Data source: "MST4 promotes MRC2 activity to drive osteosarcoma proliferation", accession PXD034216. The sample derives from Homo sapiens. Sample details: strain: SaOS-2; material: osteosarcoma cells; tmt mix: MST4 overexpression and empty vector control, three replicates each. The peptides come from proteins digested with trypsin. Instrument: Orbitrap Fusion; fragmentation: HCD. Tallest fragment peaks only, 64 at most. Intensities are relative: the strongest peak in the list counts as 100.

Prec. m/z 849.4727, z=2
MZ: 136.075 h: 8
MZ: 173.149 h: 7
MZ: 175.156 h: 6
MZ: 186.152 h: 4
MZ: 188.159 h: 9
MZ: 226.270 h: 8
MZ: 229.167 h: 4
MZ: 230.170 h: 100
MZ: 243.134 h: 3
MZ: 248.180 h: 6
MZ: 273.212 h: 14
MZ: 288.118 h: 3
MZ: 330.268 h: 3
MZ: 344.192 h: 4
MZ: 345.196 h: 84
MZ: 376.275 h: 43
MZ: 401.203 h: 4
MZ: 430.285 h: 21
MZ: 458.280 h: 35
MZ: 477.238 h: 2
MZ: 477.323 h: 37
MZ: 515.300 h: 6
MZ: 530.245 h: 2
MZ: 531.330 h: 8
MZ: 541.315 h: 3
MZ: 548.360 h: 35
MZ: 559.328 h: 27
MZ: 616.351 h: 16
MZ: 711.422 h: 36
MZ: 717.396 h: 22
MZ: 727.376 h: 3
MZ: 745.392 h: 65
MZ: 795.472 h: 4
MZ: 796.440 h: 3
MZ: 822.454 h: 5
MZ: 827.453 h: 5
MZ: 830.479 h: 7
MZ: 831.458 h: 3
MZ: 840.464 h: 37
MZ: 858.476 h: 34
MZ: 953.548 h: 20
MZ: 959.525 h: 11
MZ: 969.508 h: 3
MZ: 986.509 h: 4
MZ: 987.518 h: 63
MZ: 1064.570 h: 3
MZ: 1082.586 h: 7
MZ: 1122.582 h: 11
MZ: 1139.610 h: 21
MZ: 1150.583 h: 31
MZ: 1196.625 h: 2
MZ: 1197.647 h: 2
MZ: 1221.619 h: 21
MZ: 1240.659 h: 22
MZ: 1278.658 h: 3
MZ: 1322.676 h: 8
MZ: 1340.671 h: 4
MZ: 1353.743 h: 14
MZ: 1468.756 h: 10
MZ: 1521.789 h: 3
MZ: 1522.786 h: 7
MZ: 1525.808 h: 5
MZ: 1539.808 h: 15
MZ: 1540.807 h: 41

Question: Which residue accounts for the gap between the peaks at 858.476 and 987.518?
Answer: Here the gap is 129.042, a match for glutamate (E) with its residue mass of 129.043.

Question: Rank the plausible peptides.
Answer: (+229.16)-DLTGELEYATK(+229.16)
Confidence: 0.99
Competing matches: none found

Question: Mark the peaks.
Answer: 136.075 is imm(Y), 230.170 is whole tag, 243.134 is internal-EL, 288.118 is internal-TGE, 345.196 is b(1), 376.275 is y(1), 401.203 is internal-LTGE, 430.285 is a(2), 458.280 is b(2), 477.323 is y(2), 531.330 is a(3), 541.315 is b(3)-H2O, 548.360 is y(3), 559.328 is b(3), 616.351 is b(4), 711.422 is y(4), 717.396 is a(5), 727.376 is b(5)-H2O, 745.392 is b(5), 822.454 is y(5)-H2O, 830.479 is a(6), 840.464 is y(5), 858.476 is b(6), 953.548 is y(6), 959.525 is a(7), 969.508 is b(7)-H2O, 987.518 is b(7), 1064.570 is y(7)-H2O, 1082.586 is y(7), 1122.582 is y(8)-NH3, 1139.610 is y(8), 1150.583 is b(8), 1221.619 is b(9), 1240.659 is y(9), 1322.676 is b(10), 1353.743 is y(10)

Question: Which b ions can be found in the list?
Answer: b1, b2, b3, b4, b5, b6, b7, b8, b9 and b10.

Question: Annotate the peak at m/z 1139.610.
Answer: The peak at m/z 1139.610 comes from y(8), that is, the last 8 residues (GELEYATK), charge 1+.

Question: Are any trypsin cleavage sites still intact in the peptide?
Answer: Zero.